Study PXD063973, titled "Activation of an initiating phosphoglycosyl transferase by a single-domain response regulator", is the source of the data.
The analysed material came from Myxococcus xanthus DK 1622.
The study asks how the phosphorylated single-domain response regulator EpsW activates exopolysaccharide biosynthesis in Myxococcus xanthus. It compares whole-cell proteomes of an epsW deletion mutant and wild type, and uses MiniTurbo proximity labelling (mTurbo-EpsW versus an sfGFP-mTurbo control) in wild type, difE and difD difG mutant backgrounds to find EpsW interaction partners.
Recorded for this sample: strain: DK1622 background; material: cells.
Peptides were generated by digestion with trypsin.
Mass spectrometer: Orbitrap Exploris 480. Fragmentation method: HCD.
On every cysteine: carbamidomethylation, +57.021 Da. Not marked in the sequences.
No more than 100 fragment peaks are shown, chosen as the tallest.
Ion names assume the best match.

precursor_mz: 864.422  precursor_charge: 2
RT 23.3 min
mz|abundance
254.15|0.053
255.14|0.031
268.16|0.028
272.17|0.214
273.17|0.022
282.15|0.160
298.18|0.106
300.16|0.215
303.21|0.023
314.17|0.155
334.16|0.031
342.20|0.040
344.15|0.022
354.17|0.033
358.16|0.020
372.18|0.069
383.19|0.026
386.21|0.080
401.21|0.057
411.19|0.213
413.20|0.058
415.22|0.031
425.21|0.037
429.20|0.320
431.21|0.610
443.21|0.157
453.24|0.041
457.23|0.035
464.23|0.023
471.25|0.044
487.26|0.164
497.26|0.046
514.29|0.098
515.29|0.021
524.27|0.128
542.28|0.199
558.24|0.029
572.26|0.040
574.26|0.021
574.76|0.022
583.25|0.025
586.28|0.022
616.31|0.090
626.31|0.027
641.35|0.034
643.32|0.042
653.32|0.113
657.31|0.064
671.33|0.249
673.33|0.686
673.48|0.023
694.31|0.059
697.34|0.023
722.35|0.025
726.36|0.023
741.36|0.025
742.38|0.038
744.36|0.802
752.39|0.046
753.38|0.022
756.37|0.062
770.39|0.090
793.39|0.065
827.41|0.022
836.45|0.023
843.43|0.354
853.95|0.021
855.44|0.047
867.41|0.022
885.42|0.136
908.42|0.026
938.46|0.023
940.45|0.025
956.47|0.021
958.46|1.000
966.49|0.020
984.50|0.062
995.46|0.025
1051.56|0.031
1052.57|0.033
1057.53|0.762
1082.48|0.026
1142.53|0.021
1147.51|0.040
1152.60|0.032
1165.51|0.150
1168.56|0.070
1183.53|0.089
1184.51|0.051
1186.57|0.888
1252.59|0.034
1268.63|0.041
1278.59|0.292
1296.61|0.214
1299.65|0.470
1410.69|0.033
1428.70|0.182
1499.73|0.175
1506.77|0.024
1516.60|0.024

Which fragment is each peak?
272.17 y(2), 386.21 y(3), 487.26 y(4), 616.31 y(5), 673.33 y(6), 744.36 y(7), 843.43 y(8), 958.46 y(9), 1057.53 y(10), 1186.57 y(11), 1299.65 y(12), 1428.70 y(13), 1499.73 y(14), 300.16 b(3), 429.20 b(4), 542.28 b(5), 671.33 b(6), 770.39 b(7), 885.42 b(8), 255.14 y(2)-NH3, 726.36 y(7)-H2O, 940.45 y(9)-H2O, 1168.56 y(11)-H2O, 1410.69 y(13)-H2O, 741.36 y(14)-H2O++, 282.15 b(3)-H2O, 411.19 b(4)-H2O, 524.27 b(5)-H2O, 653.32 b(6)-H2O, 752.39 b(7)-H2O, 867.41 b(8)-H2O, 966.49 b(9)-H2O, 401.21 a(4), 514.29 a(5), 314.17 int. AEL, 342.20 int. LEV, 344.15 int. EVD, 354.17 int. ELE-H2O, 372.18 int. ELE, 443.21 int. AELE, 457.23 int. LEVD, 471.25 int. ELEV

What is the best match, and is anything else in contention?
EVAELEVDVAGETNPR (confidence 99%)

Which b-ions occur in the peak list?
b3, b4, b5, b6, b7 and b8.

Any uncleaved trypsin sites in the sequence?
The peptide contains none.

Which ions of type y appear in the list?
y2, y3, y4, y5, y6, y7, y8, y9, y10, y11, y12, y13 and y14.

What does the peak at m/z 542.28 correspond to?
That peak, m/z 542.28, is b(5): the first 5 residues (EVAEL), charge 1+.